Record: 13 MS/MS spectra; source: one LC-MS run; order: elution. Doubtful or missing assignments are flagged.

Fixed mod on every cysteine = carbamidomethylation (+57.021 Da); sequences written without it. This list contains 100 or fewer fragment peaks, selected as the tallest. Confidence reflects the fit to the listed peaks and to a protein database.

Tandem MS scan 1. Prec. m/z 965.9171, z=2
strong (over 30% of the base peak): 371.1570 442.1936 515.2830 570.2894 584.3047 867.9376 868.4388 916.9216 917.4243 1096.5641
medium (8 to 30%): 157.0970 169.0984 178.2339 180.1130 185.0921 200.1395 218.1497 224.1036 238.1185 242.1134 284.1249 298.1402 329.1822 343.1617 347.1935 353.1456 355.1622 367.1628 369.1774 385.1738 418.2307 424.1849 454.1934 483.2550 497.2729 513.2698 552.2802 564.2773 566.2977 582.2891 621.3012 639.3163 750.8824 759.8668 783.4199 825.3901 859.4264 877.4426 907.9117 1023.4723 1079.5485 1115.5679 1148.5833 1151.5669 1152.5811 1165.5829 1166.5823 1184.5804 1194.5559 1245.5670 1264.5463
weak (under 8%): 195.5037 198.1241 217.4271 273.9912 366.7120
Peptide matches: {"SPGEAKS(+79.97)PSEAKS(+79.97)PAEAK": "almost certain, 99%"}
Order not fixed by the main ion series: S1-P2, S7-S13, A17-K18
Fragment matches:
218.1497: y2
347.1935: y3
418.2307: y4
515.2830: y5
185.0921: b2
242.1134: b3
371.1570: b4
442.1936: b5
570.2894: b6
200.1395: y2-H2O
329.1822: y3-H2O
497.2729: y5-H2O
584.3047: y6-H3PO4
1096.5641: y11-H3PO4
224.1036: b3-H2O
353.1456: b4-H2O
424.1849: b5-H2O
552.2802: b6-H2O
639.3163: b7-H3PO4
1023.4723: b11-H3PO4
1151.5669: b12-H3PO4
157.0970: a2
343.1617: a4
916.9216: p-H3PO4^2
169.0984: internal PA
284.1249: internal PGE
298.1402: internal PAE
355.1622: internal PGEA
369.1774: internal PAEA
385.1738: internal PSEA
483.2550: internal PGEAK
513.2698: internal PSEAK
917.4243: p-H3PO4^2 iso1

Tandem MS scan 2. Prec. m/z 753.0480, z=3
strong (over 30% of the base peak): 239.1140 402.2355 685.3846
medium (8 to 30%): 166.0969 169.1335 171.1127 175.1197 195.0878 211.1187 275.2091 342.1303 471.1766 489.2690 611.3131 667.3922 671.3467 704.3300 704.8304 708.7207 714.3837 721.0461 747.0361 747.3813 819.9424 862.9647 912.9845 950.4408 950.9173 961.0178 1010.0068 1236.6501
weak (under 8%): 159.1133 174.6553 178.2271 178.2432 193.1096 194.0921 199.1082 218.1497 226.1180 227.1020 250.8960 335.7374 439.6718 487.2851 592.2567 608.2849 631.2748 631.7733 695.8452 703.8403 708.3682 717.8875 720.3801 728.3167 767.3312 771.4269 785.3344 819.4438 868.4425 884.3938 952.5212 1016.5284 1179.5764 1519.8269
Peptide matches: {"HTPVSPSSKNEKLS(+79.97)PVSPSAK": "more likely than not, 80%"}
Fragment matches:
218.1497: y2
402.2355: y4
489.2690: y5
685.3846: y7
868.4425: y16^2
1010.0068: y19^2
239.1140: b2
193.1096: y4-NH3^2
819.4438: y16-H3PO4^2
862.9647: y17-H3PO4^2
961.0178: y19-H3PO4^2
211.1187: a2
720.3801: p-H3PO4^3
747.0361: p-H2O^3
747.3813: p-NH3^3
171.1127: internal TP-CO
199.1082: internal TP
819.9424: y16-H3PO4^2 iso1

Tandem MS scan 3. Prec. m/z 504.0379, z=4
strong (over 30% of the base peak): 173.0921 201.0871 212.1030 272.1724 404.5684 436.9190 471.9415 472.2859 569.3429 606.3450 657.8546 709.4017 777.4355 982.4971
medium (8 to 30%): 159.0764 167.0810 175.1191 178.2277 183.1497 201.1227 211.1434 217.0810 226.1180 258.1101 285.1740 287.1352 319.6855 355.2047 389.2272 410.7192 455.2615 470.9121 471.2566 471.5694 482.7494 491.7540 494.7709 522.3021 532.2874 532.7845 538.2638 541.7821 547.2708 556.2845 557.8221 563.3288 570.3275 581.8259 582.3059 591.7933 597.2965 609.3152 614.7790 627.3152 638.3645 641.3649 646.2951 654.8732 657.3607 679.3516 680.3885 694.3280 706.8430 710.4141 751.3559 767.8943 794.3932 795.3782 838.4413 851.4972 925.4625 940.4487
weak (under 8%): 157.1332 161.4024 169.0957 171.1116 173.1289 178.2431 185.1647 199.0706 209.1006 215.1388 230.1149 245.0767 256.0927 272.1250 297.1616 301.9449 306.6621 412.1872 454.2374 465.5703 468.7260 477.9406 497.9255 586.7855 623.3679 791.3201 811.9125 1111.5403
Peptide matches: {"KAGLAEAPLVTGQPGPGHGKK": "highly likely, 90%"}
Order not fixed by the main ion series: K1-E6, T11-Q13, P16-K21
Fragment matches:
623.3679: y6
680.3885: y7
777.4355: y8
389.2272: y8^2
532.2874: y11^2
581.8259: y12^2
638.3645: y13^2
570.3275: b6
641.3649: b7
851.4972: b9
606.3450: y6-NH3

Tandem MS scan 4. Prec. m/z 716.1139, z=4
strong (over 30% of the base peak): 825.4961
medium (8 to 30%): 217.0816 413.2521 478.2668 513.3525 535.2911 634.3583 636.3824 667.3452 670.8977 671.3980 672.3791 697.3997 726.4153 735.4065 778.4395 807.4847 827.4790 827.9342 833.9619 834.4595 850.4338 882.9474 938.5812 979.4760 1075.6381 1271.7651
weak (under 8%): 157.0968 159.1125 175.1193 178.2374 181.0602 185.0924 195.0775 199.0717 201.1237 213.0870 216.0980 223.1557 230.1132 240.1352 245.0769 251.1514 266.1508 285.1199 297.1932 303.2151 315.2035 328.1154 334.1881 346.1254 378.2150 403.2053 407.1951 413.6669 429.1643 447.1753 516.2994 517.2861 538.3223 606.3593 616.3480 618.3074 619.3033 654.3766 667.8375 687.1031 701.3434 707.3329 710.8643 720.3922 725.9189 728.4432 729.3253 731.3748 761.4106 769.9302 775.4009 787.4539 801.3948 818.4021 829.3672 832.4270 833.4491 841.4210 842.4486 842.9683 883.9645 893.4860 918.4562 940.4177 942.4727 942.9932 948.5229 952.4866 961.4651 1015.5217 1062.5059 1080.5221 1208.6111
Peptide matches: {"KSVYGVTDETQSQS(+79.97)PVHIPSQPIRK": "highly likely, 95%"}
Order not fixed by the main ion series: K1-V3, Q11-S14, P15-V16, S20-Q21, P22-I23, R24-K25
Fragment matches:
303.2151: y2
513.3525: y4
728.4432: y6
825.4961: y7
413.2521: y7^2
938.5812: y8
1075.6381: y9
538.3223: y9^2
1271.7651: y11
636.3824: y11^2
315.2035: b3
478.2668: b4
535.2911: b5
634.3583: b6
735.4065: b7
850.4338: b8
979.4760: b9
1080.5221: b10
807.4847: y7-H2O
670.8977: y12-H3PO4^2
775.4009: y13-NH3^2
778.4395: y14-H3PO4^2
882.9474: y15-NH3^2
297.1932: b3-H2O
616.3480: b6-H2O
832.4270: b8-H2O
961.4651: b9-H2O
1062.5059: b10-H2O
606.3593: a6
157.0968: internal GV
185.0924: internal PS
199.0717: internal TD-H2O
201.1237: internal VT
216.0980: internal QS
217.0816: internal TD
223.1557: internal HI-CO
230.1132: internal TQ
245.0769: internal DE
251.1514: internal HI
328.1154: internal TDE-H2O
334.1881: internal PVH
346.1254: internal TDE
407.1951: internal SVYG
447.1753: internal TDET
671.3980: y12-H3PO4^2 iso1

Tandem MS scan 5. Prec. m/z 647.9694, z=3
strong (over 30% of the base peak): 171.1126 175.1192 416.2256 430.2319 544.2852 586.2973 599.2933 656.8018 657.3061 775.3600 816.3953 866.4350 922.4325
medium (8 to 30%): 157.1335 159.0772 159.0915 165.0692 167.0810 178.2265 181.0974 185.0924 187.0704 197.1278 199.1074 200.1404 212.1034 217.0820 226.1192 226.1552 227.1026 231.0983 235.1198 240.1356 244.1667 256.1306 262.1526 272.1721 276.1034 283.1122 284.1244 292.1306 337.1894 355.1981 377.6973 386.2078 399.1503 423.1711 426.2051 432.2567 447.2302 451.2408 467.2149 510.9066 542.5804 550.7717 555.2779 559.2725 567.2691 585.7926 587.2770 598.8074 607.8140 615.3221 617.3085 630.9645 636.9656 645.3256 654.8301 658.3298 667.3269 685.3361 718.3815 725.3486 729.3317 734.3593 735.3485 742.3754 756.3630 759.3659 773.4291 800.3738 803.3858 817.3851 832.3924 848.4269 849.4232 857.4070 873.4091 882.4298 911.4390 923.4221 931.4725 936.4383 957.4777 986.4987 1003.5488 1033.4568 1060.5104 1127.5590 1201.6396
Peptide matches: {"VPEKGGFS(+79.97)PFGNTQGPSR": "highly likely, 90%"}
Order not fixed by the main ion series: V1-P2, E3-S8, P9-F10, G15-P16
Fragment matches:
175.1192: y1
262.1526: y2
416.2256: y4
544.2852: y5
645.3256: y6
759.3659: y7
816.3953: y8
1060.5104: y10
197.1278: b2
667.3269: y13-H3PO4^2

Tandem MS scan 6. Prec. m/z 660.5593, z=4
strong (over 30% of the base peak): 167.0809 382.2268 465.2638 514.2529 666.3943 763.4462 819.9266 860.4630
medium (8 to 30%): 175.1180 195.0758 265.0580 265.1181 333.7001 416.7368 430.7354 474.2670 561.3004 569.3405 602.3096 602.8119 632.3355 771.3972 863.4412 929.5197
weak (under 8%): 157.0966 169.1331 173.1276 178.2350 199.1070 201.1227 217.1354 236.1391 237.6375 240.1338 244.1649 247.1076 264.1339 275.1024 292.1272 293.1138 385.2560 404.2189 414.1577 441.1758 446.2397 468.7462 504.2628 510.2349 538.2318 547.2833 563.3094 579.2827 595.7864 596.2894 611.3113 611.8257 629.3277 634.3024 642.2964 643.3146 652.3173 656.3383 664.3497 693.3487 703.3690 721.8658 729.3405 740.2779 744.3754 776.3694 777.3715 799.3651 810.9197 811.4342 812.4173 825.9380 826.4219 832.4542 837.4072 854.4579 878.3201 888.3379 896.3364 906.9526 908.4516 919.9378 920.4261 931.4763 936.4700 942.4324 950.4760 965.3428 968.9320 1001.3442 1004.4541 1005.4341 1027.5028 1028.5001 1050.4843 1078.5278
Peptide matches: {"TRS(+79.97)WESSSPVDRPELEAASPTTR": "about even, 55%", "T(+79.97)RSWESSSPVDRPELEAASPTTR": "about even, 40%"}
Positional isomers that this scan does not fully resolve.
Fragment matches (best match):
175.1180: y1
474.2670: y4
237.6375: y4^2
561.3004: y5
632.3355: y6
703.3690: y7
664.3497: y12^2
721.8658: y13^2
771.3972: y14^2
819.9266: y15^2
863.4412: y16^2
906.9526: y17^2
950.4760: y18^2
740.2779: b5
414.1577: b6^2
968.9320: b16^2
1004.4541: b17^2
810.9197: y15-H2O^2
642.2964: b5-H3PO4
729.3405: b6-H3PO4
896.3364: b7-H2O
919.9378: b16-H3PO4^2

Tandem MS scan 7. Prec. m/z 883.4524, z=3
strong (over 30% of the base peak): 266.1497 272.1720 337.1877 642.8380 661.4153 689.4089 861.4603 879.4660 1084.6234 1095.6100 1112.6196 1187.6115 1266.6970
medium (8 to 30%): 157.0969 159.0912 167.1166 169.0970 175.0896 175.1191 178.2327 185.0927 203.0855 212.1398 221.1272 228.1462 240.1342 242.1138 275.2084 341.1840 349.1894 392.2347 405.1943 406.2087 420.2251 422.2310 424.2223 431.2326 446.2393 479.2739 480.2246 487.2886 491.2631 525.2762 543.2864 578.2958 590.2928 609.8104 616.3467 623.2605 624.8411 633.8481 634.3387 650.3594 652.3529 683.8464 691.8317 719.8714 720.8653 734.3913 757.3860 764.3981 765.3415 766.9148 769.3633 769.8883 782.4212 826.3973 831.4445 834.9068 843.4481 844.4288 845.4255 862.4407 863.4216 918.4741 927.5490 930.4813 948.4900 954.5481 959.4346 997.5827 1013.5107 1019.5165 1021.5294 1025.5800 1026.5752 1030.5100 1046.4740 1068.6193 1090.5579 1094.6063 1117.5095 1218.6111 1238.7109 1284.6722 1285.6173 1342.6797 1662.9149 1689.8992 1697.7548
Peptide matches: {"RAPPGPLPPAASPGPPAASPPAAPSS(+79.97)PR": "highly likely, 90%", "RAPPGPLPPAASPGPPAASPPAAPS(+79.97)SPR": "less likely, 5%"}
Positional isomers that this scan does not fully resolve.
Order not fixed by the main ion series: R1-A2, P3-G5, P6-L7, P8-A10, P13-G14, P16-A17, P24-S26
Fragment matches (best match):
175.1191: y1
272.1720: y2
623.2605: y5
765.3415: y7
959.4346: y9
480.2246: y9^2
1046.4740: y10
1117.5095: y11
1285.6173: y13
691.8317: y14^2
228.1462: b2
479.2739: b5
689.4089: b7
954.5481: b10
1025.5800: b11
1112.6196: b12
1266.6970: b14
633.8481: b14^2
1689.8992: b19
525.2762: y5-H3PO4
764.3981: y8-H3PO4
861.4603: y9-H3PO4
431.2326: y9-H3PO4^2
948.4900: y10-H3PO4
1019.5165: y11-H3PO4
1090.5579: y12-H3PO4
1187.6115: y13-H3PO4
1284.6722: y14-H3PO4
642.8380: y14-H3PO4^2
719.8714: y16-H3PO4^2
1094.6063: b12-H2O
1095.6100: b12-NH3
624.8411: b14-H2O^2
661.4153: a7
1084.6234: a12
157.0969: internal SP-CO
169.0970: internal AP
185.0927: internal SP
240.1342: internal PAA
242.1138: internal SPG
266.1497: internal APP
337.1877: internal PPAA
349.1894: internal PPGP
420.2251: internal PGPPA
424.2223: internal PPAAS
491.2631: internal PGPPAA
1026.5752: b11 iso1

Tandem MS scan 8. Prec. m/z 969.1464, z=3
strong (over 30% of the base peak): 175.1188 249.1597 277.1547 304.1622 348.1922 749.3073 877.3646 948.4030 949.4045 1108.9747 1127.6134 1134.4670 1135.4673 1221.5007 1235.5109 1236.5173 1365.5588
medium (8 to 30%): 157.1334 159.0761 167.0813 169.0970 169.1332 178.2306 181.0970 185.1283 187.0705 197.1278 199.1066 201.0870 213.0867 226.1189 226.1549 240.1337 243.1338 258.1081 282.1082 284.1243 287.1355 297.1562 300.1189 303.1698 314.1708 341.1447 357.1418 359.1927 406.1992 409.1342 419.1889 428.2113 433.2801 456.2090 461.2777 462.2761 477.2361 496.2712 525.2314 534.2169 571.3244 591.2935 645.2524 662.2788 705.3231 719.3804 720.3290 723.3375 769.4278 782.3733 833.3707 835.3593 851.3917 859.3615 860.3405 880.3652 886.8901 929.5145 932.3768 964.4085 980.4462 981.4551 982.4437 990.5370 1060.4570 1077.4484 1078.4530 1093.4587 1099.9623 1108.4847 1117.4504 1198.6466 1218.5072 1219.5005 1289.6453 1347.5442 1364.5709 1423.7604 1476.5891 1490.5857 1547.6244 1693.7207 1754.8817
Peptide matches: {"TGQAGSLSGS(+79.97)PKPFSPQAPTPIMTKPDK": "less likely, 30%", "TGQAGS(+79.97)LSGSPKPFSPQAPTPIMTKPDK": "less likely, 30%", "TGQAGSLS(+79.97)GSPKPFSPQAPTPIMTKPDK": "less likely, 20%", "TGQAGSLSGSPKPFS(+79.97)PQAPTPIMTKPDK": "less likely, 10%"}
Positional isomers that this scan does not fully resolve.
Fragment matches (best match):
359.1927: y3
719.3804: y6
929.5145: y8
1127.6134: y10
1198.6466: y11
1423.7604: y13
990.5370: y18^2
159.0761: b2
287.1355: b3
341.1447: b4-NH3
980.4462: b20-NH3^2

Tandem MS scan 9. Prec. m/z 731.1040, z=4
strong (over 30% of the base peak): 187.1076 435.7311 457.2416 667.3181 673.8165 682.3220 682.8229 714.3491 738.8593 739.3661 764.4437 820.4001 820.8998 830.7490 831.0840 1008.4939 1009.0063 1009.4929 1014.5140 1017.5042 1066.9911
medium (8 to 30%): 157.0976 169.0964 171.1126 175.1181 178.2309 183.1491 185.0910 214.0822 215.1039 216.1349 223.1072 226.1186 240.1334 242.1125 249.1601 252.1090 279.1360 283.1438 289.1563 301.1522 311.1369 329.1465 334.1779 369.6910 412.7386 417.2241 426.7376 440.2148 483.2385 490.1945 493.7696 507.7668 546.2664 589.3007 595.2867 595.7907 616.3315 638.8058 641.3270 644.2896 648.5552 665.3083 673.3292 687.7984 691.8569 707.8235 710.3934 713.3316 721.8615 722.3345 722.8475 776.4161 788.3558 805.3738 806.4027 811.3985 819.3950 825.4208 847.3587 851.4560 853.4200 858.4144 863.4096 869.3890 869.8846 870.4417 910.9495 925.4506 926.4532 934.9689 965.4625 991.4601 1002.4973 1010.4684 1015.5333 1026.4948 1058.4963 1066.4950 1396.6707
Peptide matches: {"GLYPGSSKPSPIYISSYSS(+79.97)PAREQNR": "about even, 60%", "GLYPGSSKPSPIYISSYS(+79.97)SPAREQNR": "less likely, 30%"}
Positional isomers that this scan does not fully resolve.
Fragment matches (best match):
175.1181: y1
289.1563: y2
417.2241: y3
546.2664: y4
870.4417: y7
435.7311: y7^2
644.2896: y10^2
687.7984: y11^2
869.3890: y14^2
1066.4950: y18^2
863.4096: y23^3
171.1126: b2
334.1779: b3
853.4200: y7-NH3
1026.4948: y9-H3PO4
595.2867: y10-H3PO4^2
638.8058: y11-H3PO4^2
682.3220: y12-H3PO4^2
738.8593: y13-H3PO4^2
820.4001: y14-H3PO4^2
925.4506: y16-H3PO4^2
965.4625: y16-H2O^2
1017.5042: y18-H3PO4^2
242.1125: internal PGS
329.1465: internal PGSS
457.2416: internal PGSSK
682.8229: y12-H3PO4^2 iso1
739.3661: y13-H3PO4^2 iso1
820.8998: y14-H3PO4^2 iso1
869.8846: y14^2 iso1
1066.9911: y18^2 iso1

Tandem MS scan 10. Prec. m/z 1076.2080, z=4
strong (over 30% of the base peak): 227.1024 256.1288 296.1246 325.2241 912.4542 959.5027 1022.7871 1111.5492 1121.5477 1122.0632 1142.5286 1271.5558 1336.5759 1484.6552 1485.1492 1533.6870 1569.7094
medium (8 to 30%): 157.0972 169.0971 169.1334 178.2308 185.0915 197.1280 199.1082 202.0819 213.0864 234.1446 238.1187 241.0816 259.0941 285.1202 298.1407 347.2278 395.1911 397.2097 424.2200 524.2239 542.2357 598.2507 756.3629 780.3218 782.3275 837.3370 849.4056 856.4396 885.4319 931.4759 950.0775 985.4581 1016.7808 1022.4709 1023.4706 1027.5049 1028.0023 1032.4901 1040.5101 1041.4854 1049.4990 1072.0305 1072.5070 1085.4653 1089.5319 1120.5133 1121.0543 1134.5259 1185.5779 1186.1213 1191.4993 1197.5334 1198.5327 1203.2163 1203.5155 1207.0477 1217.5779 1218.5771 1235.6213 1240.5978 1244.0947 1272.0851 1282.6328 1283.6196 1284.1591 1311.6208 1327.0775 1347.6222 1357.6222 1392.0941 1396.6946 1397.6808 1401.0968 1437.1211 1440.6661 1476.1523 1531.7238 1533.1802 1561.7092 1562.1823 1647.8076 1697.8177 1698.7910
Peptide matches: {"NST(+79.97)PSEPDSGQGPPAEEEEGEEEAAKEEAEAQGVRDHESL": "more likely than not, 70%", "NSTPS(+79.97)EPDSGQGPPAEEEEGEEEAAKEEAEAQGVRDHESL": "less likely, 10%"}
Positional isomers that this scan does not fully resolve.
Fragment matches (best match):
756.3629: y6
912.4542: y8
1040.5101: y9
1111.5492: y10
1240.5978: y11
1311.6208: y12
1440.6661: y13
1569.7094: y14
1697.8177: y15
849.4056: y15^2
1049.4990: y19^2
1142.5286: y21^2
1207.0477: y22^2
1271.5558: y23^2
1484.6552: y27^2
1533.1802: y28^2
1022.4709: y28^3
1561.7092: y29^2
202.0819: b2
1023.4706: y9-NH3
1198.5327: y22-NH3^2
1327.0775: y24-H2O^2
1392.0941: y25-NH3^2
1476.1523: y27-NH3^2
285.1202: b3-H3PO4
598.2507: b6-H3PO4
298.1407: internal PAE
395.1911: internal PPAE
1485.1492: y27^2 iso1
1533.6870: y28^2 iso1

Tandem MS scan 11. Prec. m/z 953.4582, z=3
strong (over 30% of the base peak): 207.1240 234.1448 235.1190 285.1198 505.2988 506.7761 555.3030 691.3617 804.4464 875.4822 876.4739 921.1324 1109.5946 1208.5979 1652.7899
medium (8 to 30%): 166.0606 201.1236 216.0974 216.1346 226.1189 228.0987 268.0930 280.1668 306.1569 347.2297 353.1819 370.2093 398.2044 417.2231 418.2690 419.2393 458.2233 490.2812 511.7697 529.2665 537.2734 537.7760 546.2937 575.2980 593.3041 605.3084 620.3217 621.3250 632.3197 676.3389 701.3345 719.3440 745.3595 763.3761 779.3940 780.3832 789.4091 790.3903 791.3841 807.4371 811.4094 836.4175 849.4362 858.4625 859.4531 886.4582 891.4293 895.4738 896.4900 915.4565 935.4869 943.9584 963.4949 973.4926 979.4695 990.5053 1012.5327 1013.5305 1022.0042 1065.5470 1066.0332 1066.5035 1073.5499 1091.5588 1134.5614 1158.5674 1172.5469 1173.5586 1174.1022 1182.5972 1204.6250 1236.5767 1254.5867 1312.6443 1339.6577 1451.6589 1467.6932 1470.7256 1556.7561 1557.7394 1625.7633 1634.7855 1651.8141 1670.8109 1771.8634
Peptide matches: {"SQS(+79.97)LPHSATVTLSGTSDPHALADSALSK": "about even, 50%", "S(+79.97)QSLPHSATVTLSGTSDPHALADSALSK": "less likely, 20%", "SQSLPHS(+79.97)ATVTLSGTSDPHALADSALSK": "less likely, 15%", "SQSLPHSAT(+79.97)VTLSGTSDPHALADSALSK": "less likely, 5%"}
Positional isomers that this scan does not fully resolve.
Fragment matches (best match):
234.1448: y2
347.2297: y3
418.2690: y4
505.2988: y5
620.3217: y6
691.3617: y7
804.4464: y8
875.4822: y9
1012.5327: y10
506.7761: y10^2
1109.5946: y11
555.3030: y11^2
1556.7561: y16
935.4869: y19^2
216.0974: b2
216.1346: y2-H2O
201.1236: y4-NH3^2
858.4625: y9-NH3
546.2937: y11-H2O^2
285.1198: b3-H3PO4
398.2044: b4-H3PO4
632.3197: b6-H3PO4
719.3440: b7-H3PO4
790.3903: b8-H3PO4
891.4293: b9-H3PO4
990.5053: b10-H3PO4
1091.5588: b11-H3PO4
1204.6250: b12-H3PO4
1651.8141: b17-H3PO4
207.1240: internal PH-CO
235.1190: internal PH
306.1569: internal PHA
419.2393: internal PHAL
490.2812: internal PHALA
593.3041: internal PHSATV
605.3084: internal PHALAD
1013.5305: y10 iso1

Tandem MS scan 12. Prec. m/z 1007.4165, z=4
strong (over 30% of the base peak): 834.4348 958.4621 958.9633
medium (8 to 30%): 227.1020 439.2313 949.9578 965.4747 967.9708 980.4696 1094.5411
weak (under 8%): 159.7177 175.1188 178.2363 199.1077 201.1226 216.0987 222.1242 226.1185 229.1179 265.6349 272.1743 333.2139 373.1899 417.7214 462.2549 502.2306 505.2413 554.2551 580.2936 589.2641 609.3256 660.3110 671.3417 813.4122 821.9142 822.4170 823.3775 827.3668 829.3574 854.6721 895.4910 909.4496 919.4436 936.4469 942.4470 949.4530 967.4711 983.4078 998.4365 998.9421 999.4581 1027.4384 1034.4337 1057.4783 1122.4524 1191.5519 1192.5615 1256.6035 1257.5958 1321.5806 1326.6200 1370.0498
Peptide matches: {"DLKGPSSQEDESGGLEDS(+79.97)PDRGACST(+79.97)PEMPQFESVK": "less likely, 35%", "DLKGPSSQEDESGGLEDS(+79.97)PDRGACS(+79.97)TPEMPQFESVK": "less likely, 15%", "DLKGPSSQEDES(+79.97)GGLEDSPDRGACST(+79.97)PEMPQFESVK": "less likely, 15%", "DLKGPSSQEDES(+79.97)GGLEDS(+79.97)PDRGACSTPEMPQFESVK": "less likely, 10%"}
Positional isomers that this scan does not fully resolve.
Fragment matches (best match):
333.2139: y3
462.2549: y4
609.3256: y5
834.4348: y7
417.7214: y7^2
965.4747: y8
229.1179: b2
813.4122: b8
942.4470: b9
1057.4783: b10
199.1077: b4-NH3^2
201.1226: a2
502.2306: internal PQFE
589.2641: internal PQFES

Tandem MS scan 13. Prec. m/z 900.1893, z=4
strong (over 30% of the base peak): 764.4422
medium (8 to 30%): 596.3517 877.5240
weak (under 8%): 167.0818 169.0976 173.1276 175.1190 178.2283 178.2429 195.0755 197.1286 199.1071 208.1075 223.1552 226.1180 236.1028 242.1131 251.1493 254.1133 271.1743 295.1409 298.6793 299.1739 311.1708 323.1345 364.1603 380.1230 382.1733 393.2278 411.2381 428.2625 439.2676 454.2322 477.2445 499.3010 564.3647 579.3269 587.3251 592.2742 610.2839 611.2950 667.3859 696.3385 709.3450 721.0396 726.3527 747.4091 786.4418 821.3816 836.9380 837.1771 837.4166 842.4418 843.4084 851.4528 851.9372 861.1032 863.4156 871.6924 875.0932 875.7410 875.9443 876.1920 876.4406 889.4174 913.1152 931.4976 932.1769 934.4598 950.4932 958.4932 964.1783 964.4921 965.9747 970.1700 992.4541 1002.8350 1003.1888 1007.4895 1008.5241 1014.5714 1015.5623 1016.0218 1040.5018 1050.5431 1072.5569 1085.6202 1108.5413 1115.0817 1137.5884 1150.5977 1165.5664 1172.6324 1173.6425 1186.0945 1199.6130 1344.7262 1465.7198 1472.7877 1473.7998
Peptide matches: {"SS(+79.97)PQLDPLRKS(+79.97)PTMEQAVQTASAHLPAPAPVGR": "about even, 50%", "S(+79.97)SPQLDPLRKS(+79.97)PTMEQAVQTASAHLPAPAPVGR": "about even, 45%"}
Positional isomers that this scan does not fully resolve.
Fragment matches (best match):
175.1190: y1
428.2625: y4
499.3010: y5
596.3517: y6
298.6793: y6^2
667.3859: y7
764.4422: y8
877.5240: y9
439.2676: y9^2
1014.5714: y10
1085.6202: y11
1172.6324: y12
1344.7262: y14
1472.7877: y15
786.4418: y16^2
950.4932: y19^2
1016.0218: y20^2
1115.0817: y22^2
964.1783: y27^3
411.2381: y4-NH3
579.3269: y6-NH3
747.4091: y8-NH3
254.1133: b3-H3PO4
382.1733: b4-H3PO4
610.2839: b6-H3PO4
169.0976: internal PA
197.1286: internal PV
199.1071: internal PT
223.1552: internal HL-CO
226.1180: internal PQ
251.1493: internal HL
299.1739: internal QAV
454.2322: internal PQLD
1173.6425: y12 iso1
1473.7998: y15 iso1

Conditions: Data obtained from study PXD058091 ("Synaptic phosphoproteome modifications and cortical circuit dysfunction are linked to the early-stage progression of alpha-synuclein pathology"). The sample under study is from Mus musculus. Recorded for this sample: strain: C57; material: sensorimotor cortex homogenate; treatment: monomeric alpha-synuclein (control); time: 3 months post-injection; extract: phosphopeptide enrichment (PolyMAC). Proteins were cut into peptides with trypsin. Fragmentation was carried out by HCD, with Orbitrap Fusion Lumos as the instrument.